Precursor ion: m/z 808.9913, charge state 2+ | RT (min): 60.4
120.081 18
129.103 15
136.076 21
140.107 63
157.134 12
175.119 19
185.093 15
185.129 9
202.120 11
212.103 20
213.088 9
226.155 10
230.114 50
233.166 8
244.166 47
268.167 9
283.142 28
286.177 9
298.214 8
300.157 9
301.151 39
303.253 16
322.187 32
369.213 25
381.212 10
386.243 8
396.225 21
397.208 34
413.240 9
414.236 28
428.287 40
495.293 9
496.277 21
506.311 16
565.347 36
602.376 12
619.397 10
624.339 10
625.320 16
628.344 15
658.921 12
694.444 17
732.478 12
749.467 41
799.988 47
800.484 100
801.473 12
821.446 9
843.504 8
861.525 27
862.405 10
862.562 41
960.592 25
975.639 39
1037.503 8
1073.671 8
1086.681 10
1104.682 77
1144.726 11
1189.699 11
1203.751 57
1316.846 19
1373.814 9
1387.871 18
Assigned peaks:
y_2+	244.166
y_3+	428.287
y_4+	565.347
y_5+	749.467
y_6+	862.562
y_7+	975.639
y_8+	1104.682
y_9+	1203.751
y_9++	602.376
y_10+	1316.846
y_10++	658.921
y_11+	1387.871
y_11++	694.444
b_2+	230.114
b_3+	301.151
b_4+	414.236
b_10+	1189.699
b_11+	1373.814
y_1-H2O+	129.103
y_2-H2O+	226.155
y_8-H2O+	1086.681
b_2-H2O+	212.103
b_2-NH3+	213.088
b_3-H2O+	283.142
b_4-H2O+	396.225
b_4-NH3+	397.208
b_5-H2O+	495.293
b_5-NH3+	496.277
b_6-H2O+	624.339
b_6-NH3+	625.320
a_2+	202.120
a_4+	386.243
p-H2O++	799.988
p-NH3++	800.484
int AL-CO	157.134
int AL	185.129
int TAL-H2O	268.167
int TAL	286.177
int LK[Propionyl]	298.214
int K[Propionyl]H	322.187
int ALVE	413.240
int K[Propionyl]HK[Propionyl]	506.311
int LK[Propionyl]HK[Propionyl]	619.397
Rank 1: QTALVELLK[Propionyl]HK[Propionyl]PK - fairly high
Formula: C75H129N19O20
Calculated monoisotopic mass: 1615.9661 Da
Mass error: +1.2 ppm
Intensity explained: 76%
Bonds covered: 10 of 12
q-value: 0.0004
Neutral mass: 1615.968 Da

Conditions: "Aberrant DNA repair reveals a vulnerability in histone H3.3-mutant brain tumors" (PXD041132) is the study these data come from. Species sampled: Homo sapiens. Sample conditions: strain: U2OS; material: cells (histone gel bands from total extract). Proteolytic enzyme: trypsin. MS instrument: Q Exactive HF | fragmentation: HCD.